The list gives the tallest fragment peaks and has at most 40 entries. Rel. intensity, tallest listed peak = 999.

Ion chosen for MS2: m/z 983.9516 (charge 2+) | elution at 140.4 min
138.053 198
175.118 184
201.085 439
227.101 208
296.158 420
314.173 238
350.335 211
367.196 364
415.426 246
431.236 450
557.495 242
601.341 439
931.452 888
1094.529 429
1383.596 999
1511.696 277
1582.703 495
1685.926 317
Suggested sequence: EALAAQC[Carbamidomethyl]EYSQDGLGQAR (secure, 99%)
Share of listed intensity explained: 76%
Bonds covered: 9 of 17
Neutral mass: 1965.889 Da
Stretches of unproven order: E1-A2, A5-Q6, C7-E8, S10-D12, G13-L14, G15-A17
Fragment assignments:
- y1, 175.118
- b2, 201.085
- b3-H2O, 296.158
- b3, 314.173
- b4-H2O, 367.196
- y4, 431.236
- y6, 601.341
- y9, 931.452
- y10, 1094.529
- y12, 1383.596
- y14, 1582.703

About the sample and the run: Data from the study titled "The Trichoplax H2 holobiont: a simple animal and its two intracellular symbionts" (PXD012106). The specimen is from Trichoplax sp. H2. The sample: material: whole animals. Digested with trypsin. Mass spectrometer Q Exactive, fragmentation HCD.